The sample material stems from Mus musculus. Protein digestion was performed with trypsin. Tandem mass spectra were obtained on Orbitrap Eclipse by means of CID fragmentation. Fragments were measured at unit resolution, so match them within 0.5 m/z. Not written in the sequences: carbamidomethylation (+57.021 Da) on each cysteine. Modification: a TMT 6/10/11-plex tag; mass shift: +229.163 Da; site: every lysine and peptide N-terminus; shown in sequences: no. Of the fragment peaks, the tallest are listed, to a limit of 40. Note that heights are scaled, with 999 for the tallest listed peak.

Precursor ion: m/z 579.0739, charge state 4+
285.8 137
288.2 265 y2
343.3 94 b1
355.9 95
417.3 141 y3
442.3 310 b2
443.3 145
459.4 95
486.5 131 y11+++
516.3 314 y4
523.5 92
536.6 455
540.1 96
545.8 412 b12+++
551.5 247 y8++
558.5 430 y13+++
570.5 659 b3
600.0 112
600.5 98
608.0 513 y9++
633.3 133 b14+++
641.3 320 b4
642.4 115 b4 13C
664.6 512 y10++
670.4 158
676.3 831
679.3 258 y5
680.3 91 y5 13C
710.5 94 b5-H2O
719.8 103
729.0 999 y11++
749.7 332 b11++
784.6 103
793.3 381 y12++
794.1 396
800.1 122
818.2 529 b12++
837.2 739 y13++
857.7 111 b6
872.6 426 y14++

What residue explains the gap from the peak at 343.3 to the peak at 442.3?
The residue mass of valine (V) is 99.1, which matches the gap of 99.0.

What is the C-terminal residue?
Arginine, symbol R.

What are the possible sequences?
- LVQASEELLREHYVELR - 0.99